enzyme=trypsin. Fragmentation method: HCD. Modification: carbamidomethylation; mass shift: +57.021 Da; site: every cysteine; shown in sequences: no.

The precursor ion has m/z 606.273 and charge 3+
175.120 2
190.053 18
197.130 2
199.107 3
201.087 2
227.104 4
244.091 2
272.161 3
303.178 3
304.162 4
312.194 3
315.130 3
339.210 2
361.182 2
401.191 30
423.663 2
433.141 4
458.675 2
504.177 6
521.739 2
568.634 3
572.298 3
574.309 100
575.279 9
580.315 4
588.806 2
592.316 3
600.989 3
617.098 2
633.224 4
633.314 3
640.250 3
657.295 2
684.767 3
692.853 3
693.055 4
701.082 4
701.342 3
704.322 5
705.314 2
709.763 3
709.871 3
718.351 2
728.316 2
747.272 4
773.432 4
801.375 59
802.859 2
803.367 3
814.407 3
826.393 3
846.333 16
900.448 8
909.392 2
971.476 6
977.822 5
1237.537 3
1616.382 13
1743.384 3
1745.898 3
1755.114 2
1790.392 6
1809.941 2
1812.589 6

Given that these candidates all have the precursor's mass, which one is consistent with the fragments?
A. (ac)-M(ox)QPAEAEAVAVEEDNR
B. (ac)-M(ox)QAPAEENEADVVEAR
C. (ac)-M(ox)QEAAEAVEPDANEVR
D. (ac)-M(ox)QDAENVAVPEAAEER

D
Matched b and y ions: 2 for A, 2 for B, 2 for C and 14 for D.

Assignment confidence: firm
Peak annotations: 175.120 = y1 +R | 304.162 = y2 +E | 575.279 = y5 +AAE | 704.322 = y6 +E | 801.375 = y7 +P | 401.191 = y7++ | 900.448 = y8 +V | 971.476 = y9 +A | 190.053 = b1 +(ac)-M(ox) | 433.141 = b3 +QD | 504.177 = b4 +A | 633.224 = b5 +E | 747.272 = b6 +N | 846.333 = b7 +V | 197.130 = internal VP | 199.107 = internal PE-CO | 201.087 = internal AE | 227.104 = internal PE | 244.091 = internal QD | 315.130 = internal QDA